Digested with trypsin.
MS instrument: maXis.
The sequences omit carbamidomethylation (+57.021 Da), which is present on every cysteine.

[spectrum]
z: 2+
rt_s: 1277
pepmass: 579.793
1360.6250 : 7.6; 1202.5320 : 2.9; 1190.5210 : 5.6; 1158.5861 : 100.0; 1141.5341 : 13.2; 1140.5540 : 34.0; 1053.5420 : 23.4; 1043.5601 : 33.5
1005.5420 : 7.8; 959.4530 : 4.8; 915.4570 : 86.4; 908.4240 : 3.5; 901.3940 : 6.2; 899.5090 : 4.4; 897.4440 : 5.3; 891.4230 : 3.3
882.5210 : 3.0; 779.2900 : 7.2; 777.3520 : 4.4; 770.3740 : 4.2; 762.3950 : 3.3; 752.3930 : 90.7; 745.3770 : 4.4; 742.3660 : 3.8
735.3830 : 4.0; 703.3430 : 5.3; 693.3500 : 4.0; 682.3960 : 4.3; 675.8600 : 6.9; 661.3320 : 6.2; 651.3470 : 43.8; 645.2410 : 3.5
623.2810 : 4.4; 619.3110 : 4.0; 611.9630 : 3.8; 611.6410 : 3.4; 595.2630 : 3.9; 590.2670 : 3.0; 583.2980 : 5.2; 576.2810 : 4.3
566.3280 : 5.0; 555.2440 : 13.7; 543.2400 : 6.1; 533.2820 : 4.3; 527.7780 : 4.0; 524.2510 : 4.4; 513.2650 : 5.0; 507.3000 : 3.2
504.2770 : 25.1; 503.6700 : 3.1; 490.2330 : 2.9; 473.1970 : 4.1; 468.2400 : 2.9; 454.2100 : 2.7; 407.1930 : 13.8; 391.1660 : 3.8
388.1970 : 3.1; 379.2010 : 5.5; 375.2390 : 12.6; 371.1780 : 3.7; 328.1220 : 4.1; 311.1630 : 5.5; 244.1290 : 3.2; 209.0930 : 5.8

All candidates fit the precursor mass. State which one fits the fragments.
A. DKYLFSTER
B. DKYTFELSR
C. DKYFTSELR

Pick B, DKYTFELSR. Compare the matched b and y ions: 5 for A, 9 for B and 6 for C.

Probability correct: 99%
Identified fragments:
375.2390: y(3) +LSR
504.2770: y(4) +E
651.3470: y(5) +F
752.3930: y(6) +T
915.4570: y(7) +Y
1043.5601: y(8) +K
244.1290: b(2) +DK
407.1930: b(3) +Y
897.4440: b(7)
490.2330: b(4)-H2O
379.2010: a(3)
1158.5861: parent